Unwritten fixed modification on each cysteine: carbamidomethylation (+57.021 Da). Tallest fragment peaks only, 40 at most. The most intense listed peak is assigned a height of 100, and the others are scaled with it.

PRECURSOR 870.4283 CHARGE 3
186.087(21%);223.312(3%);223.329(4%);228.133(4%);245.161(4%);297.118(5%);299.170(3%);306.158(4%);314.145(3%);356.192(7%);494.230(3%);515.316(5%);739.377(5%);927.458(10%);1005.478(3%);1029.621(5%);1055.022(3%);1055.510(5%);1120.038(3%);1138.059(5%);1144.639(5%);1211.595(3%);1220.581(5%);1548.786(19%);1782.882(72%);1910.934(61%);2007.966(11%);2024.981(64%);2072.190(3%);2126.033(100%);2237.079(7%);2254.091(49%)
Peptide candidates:
#1 GIGQQTNGASFASMDDLTALQTARR, probability 90%
PTMs: none
Elemental formula: C107H177N35O39S
Theoretical neutral mass: 2608.2664 Da
Bonds covered: 11 of 24
Stretches of unproven order: G1-G3, S10-F11, S13-D15, L17-R25
Identified fragments: {"186.087": "internal-GQ", "228.133": "b3", "299.170": "internal-IGQ", "314.145": "internal-GQQ", "356.192": "b4", "515.316": "y9^2", "739.377": "y13^2", "927.458": "y17^2", "1029.621": "y9", "1055.022": "y20-NH3^2", "1144.639": "y10", "1211.595": "y23-NH3^2", "1548.786": "y14", "1782.882": "y16", "1910.934": "y18", "2007.966": "y19-NH3", "2024.981": "y19", "2126.033": "y20", "2237.079": "y21-NH3", "2254.091": "y21"}

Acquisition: This one is from Nitrososphaera viennensis EN76. Experimental condition: strain: EN76; material: cells; treatment: copper limitation (TETA chelator); time: 13 days; extract: TRIzol protein extract. For digestion, trypsin was used. The measurements were made on Q Exactive Plus. The peak lists were processed by MaxQuant, which moves fragments of known charge to their 1+ m/z.